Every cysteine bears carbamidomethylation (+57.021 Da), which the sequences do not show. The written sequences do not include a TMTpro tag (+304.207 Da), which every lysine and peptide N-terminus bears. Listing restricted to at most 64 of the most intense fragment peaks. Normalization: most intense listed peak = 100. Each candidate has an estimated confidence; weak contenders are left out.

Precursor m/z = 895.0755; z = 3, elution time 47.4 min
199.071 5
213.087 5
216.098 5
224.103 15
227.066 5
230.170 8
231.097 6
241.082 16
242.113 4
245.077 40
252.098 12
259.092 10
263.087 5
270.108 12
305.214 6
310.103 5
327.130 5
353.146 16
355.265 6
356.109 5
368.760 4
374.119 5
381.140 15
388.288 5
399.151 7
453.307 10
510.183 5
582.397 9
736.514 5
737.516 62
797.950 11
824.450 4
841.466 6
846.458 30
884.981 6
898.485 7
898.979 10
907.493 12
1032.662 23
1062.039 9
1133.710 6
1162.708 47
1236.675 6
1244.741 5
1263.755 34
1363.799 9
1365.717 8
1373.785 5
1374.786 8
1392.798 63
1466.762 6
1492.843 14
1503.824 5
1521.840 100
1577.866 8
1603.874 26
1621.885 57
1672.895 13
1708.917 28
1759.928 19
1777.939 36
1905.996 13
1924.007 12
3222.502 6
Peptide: KPAQETEETS[Phospho]SQESAEED [toss-up] or KPAQETEETSSQES[Phospho]AEED [long shot] or KPAQETEET[Phospho]SSQESAEED [long shot]
The doubt is over which residue is modified.
Protein: High mobility group protein HMGI-C (Hmga2, P52927)
Position in protein: 91-108
Measured neutral mass: 2682.205 Da
Peak annotations (best match): internal ET-H2O (213.087), internal SQ (216.098), internal ET (231.097), internal EE-H2O (241.082), y2-H2O (245.077), internal EE (259.092), y2 (263.087), whole tag (305.214), y3-H2O (374.119), b3 2+ (453.307), b1 (737.516), b10-H3PO4 2+ (846.458), b14-H3PO4 2+ (1062.039), b5 (1162.708), b6 (1263.755), b7-H2O (1374.786), b7 (1392.798), b8-H2O (1503.824), b8 (1521.840)

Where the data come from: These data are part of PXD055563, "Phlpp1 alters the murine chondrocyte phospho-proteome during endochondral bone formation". Material from Mus musculus was analysed. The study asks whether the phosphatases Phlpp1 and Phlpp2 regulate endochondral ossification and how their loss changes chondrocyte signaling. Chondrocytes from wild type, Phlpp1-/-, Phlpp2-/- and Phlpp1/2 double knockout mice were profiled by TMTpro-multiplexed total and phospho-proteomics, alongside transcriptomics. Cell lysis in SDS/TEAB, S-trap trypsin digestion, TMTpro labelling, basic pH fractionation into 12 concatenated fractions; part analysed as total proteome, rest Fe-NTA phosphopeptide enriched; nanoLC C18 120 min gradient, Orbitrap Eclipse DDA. The sample: material: chondrocytes; extract: phosphopeptide enriched (Fe-NTA); fraction: 05. The proteins were cleaved with trypsin.